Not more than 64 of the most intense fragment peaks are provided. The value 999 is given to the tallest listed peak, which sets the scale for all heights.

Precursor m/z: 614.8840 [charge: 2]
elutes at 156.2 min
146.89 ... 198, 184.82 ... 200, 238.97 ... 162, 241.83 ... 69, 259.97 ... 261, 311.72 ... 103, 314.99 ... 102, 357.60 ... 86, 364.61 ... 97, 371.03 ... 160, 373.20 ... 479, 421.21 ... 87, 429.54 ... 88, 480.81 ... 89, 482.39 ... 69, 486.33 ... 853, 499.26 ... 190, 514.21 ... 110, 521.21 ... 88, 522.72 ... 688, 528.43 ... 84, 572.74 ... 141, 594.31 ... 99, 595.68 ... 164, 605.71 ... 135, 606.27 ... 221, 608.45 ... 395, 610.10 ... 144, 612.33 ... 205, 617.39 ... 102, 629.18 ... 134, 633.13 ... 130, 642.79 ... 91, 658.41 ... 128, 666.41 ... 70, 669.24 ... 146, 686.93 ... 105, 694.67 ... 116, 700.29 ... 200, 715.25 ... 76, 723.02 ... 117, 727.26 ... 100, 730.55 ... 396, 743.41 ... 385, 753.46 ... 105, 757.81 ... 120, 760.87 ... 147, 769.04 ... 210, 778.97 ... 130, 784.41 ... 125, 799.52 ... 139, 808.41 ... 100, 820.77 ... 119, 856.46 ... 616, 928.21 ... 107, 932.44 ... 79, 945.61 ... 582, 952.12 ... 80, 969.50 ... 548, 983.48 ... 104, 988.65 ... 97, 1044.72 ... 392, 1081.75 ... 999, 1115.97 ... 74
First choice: LAVSQIMLLLK, near certain
Theoretical neutral mass: 1227.7625 Da
Precursor error: -7.3 ppm
Cleavages seen: 9 of 10
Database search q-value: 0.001
Order not shown by the fragments: L1-A2
Ions assigned: 146.89 y1+ | 259.97 y2+ | 373.20 y3+ | 486.33 y4+ | 617.39 y5+ | 730.55 y6+ | 945.61 y8+ | 1044.72 y9+ | 522.72 y9++ | 371.03 b4+ | 499.26 b5+ | 612.33 b6+ | 743.41 b7+ | 856.46 b8+ | 969.50 b9+ | 482.39 b5-NH3+ | 594.31 b6-H2O+ | 715.25 a7+ | 605.71 p-H2O++

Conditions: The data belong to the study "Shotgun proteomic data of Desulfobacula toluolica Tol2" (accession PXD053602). The origin of the sample is Desulfobacula toluolica Tol2. Cell pellets lysed in urea/thiourea buffer, reduced, alkylated, trypsin digested in solution; 1 µg peptides separated by nanoLC (25 cm C18, 240-min gradient) and analysed on an amaZon speed ETD ion trap, positive mode, top-20 MS/MS. The sample: strain: Tol2; material: cells. Proteolysis: trypsin. The instrument in this experiment was Bruker Daltonics amaZon series. Fragment tolerance: 0.5 m/z.